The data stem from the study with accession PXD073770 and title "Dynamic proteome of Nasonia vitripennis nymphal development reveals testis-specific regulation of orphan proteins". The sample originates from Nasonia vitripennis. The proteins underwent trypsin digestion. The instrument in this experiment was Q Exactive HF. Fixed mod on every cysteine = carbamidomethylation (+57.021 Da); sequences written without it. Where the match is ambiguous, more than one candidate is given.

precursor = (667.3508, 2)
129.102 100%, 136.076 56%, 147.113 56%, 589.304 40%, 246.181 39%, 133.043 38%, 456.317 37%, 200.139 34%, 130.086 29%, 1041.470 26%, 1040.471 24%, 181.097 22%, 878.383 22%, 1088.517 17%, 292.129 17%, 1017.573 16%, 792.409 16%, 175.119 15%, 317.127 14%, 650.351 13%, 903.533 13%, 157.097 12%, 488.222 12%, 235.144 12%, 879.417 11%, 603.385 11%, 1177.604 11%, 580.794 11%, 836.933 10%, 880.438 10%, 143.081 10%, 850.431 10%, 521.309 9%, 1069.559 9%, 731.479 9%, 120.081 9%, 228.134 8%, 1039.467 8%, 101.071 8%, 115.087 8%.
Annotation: 120.081 is Imm-F, 129.102 is a2, 130.086 is y1-NH3, 133.043 is Imm-C(cam), 147.113 is y1, 157.097 is b2, 246.181 is y2, 317.127 is b3, 456.317 is y4, 488.222 is b9++, 580.794 is y10-NH3++, 589.304 is y10++, 603.385 is y5, 731.479 is y6, 878.383 is b8, 903.533 is y8, 1017.573 is y9, 1088.517 is b10, 1177.604 is y10
Candidate: GVCNGDKFPIVK
Certainty: 0.99
PTMs: only the fixed ones
Precursor error: +0.8 ppm
Intensity explained: 60%
Bonds covered: 9 of 11
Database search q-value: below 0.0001
Order not shown by the fragments: G1-V2, G5-D6